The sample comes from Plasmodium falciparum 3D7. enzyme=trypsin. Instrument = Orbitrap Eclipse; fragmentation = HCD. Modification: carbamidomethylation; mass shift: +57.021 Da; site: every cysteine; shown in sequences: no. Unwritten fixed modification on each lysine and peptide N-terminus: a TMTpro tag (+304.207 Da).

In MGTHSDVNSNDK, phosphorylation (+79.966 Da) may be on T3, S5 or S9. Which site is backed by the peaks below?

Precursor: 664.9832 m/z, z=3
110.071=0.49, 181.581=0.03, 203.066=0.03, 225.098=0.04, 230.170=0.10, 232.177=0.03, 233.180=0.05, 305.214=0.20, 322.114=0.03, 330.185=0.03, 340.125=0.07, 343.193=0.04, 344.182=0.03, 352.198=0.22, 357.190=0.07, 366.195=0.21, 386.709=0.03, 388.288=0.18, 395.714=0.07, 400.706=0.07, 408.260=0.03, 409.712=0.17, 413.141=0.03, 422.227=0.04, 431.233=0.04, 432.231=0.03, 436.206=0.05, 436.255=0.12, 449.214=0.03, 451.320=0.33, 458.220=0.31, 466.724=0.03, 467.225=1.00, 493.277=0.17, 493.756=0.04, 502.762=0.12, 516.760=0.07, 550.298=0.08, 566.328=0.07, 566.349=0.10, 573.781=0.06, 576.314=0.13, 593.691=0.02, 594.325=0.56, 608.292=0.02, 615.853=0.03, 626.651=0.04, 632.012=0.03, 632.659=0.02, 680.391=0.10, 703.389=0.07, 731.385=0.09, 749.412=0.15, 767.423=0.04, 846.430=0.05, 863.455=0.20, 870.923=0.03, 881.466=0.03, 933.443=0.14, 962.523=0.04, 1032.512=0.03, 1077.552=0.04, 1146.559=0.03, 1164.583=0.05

The evidence from b5(2+) at 409.712, b6(2+) at 467.225 and b6 at 933.443 fits S9 and not S5. b4(2+) at 366.195, b6(2+) at 467.225 and b3 at 594.325: consistent with S9, not with T3. Site: S9. Peptide: MGTHSDVNS[+79.9663]NDK.

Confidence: very strong
Labelled peaks: 110.071: immonium H | 203.066: internal SD | 225.098: internal HS | 305.214: cleaved tag | 322.114: internal HSD-H2O | 340.125: internal HSD | 357.190: b4-H2O(2+) | 366.195: b4(2+) | 400.706: b5-H2O(2+) | 408.260: a1 | 409.712: b5(2+) | 432.231: y5-H3PO4(2+) | 436.255: b1 | 451.320: y1 | 458.220: b6-H2O(2+) | 467.225: b6(2+) | 493.277: b2 | 516.760: b7(2+) | 566.328: a3 | 566.349: y2 | 573.781: b8(2+) | 576.314: b3-H2O | 594.325: b3 | 608.292: b9-H3PO4(2+) | 680.391: y3 | 703.389: a4 | 731.385: b4 | 749.412: y4-H3PO4 | 863.455: y5-H3PO4 | 933.443: b6 | 962.523: y6-H3PO4 | 1032.512: b7 | 1077.552: y7-H3PO4 | 1146.559: b8 | 1164.583: y8-H3PO4